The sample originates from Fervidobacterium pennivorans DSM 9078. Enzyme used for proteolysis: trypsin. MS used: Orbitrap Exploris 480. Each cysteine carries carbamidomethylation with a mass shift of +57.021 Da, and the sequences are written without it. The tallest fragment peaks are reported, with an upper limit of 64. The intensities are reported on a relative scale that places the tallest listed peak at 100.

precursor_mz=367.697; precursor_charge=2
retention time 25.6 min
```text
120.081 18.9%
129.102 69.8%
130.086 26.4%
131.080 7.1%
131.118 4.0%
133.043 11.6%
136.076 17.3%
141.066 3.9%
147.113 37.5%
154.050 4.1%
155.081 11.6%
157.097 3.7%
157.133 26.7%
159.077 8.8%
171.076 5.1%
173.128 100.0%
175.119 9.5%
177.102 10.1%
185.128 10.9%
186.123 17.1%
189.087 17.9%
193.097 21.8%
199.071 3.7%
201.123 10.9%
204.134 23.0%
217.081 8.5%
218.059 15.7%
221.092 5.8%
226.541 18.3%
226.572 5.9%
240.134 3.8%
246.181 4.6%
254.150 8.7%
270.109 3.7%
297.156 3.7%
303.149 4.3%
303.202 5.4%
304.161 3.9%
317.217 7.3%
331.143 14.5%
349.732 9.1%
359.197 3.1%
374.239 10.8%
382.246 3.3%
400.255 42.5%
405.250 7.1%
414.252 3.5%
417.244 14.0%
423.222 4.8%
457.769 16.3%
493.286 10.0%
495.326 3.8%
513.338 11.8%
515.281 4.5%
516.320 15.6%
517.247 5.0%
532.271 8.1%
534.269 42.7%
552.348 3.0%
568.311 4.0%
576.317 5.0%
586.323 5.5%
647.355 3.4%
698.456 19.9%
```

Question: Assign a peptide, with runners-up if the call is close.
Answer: SLCGLGK
Confidence: 0.99
Alternative assignments: none in contention

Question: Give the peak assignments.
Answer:
* 173.128 = a2
* 129.102 = y1-H2O
* 534.269 = y5
* 147.113 = y1
* 130.086 = y1-NH3
* 204.134 = y2
* 186.123 = y2-H2O
* 331.143 = int(LCG)
* 133.043 = Imm-C(cam)
* 201.123 = b2
* 374.239 = y4
* 317.217 = y3
* 517.247 = y5-NH3
* 647.355 = y6

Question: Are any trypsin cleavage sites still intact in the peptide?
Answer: Missed sites: 0.